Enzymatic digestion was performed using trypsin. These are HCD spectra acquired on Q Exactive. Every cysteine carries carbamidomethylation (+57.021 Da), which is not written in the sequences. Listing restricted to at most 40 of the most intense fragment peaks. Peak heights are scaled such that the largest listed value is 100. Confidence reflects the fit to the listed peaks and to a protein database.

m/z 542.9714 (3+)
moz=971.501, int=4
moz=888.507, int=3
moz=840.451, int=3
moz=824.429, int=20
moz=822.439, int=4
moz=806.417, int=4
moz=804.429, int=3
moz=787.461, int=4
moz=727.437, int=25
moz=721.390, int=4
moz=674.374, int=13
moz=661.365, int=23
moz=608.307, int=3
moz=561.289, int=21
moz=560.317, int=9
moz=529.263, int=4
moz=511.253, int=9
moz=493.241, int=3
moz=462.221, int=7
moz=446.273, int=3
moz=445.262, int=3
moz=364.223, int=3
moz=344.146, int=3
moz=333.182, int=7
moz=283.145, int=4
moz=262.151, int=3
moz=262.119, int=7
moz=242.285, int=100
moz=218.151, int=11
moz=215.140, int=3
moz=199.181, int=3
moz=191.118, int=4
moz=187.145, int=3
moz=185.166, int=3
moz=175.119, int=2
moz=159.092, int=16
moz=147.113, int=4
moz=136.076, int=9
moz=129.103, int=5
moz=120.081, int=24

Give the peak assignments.
y1 = 147.113; y2 = 218.151; y4 = 462.221; y5 = 561.289; y6 = 674.374; y7 = 787.461; y8 = 888.507; b5 = 529.263; b8 = 840.451; y1-H2O = 129.103; b5-H2O = 511.253; b6-H2O = 608.307; b7-H2O = 721.390; b8-H2O = 822.439; internal-VED = 344.146

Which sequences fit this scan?
EGDKVPLTLIVEDAK
ID confidence: 99%
Could also be: none in contention

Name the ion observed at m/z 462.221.
m/z 462.221 corresponds to y4, i.e. the last 4 residues (EDAK), charge 1+.

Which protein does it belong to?
Copper chaperone PCu(A)C (PSPTO_2609, Q882L7, Pseudomonas syringae), residues 119 to 133.